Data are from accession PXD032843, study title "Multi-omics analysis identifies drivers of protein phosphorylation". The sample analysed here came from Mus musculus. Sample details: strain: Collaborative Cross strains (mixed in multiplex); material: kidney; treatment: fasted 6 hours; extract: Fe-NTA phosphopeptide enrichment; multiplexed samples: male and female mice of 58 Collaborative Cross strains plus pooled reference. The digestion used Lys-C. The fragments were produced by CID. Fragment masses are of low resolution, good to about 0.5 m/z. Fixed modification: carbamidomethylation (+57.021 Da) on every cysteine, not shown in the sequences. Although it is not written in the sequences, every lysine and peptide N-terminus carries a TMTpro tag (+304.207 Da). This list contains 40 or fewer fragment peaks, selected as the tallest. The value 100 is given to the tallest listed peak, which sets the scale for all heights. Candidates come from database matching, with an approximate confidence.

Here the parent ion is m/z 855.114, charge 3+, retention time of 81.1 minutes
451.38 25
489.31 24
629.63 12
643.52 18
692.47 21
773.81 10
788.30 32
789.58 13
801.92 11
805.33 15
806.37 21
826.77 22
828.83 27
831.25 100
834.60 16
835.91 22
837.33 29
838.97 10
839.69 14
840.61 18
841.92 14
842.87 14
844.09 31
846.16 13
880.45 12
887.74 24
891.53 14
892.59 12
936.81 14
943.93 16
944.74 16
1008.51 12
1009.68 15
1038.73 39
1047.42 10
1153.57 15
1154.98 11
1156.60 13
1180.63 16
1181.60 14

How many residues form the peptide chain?
The peptide has 16 residues.

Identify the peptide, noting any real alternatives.
AYGLLS[Phospho]PCHPYDILQK (strong)

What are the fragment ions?
ion	m/z
y1	451.38
b9-H3PO4²⁺	643.52
y3 or b9²⁺	692.47
y10²⁺	788.30
y4	805.33
b12-H3PO4²⁺	831.25
b13-H3PO4²⁺	887.74
b6-H3PO4	891.53
b13²⁺	936.81
b14-H3PO4²⁺	943.93
y7	1180.63
y7 13C	1181.60

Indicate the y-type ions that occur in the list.
y1, y4, y7 and y10.

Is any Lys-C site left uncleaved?
Zero missed sites.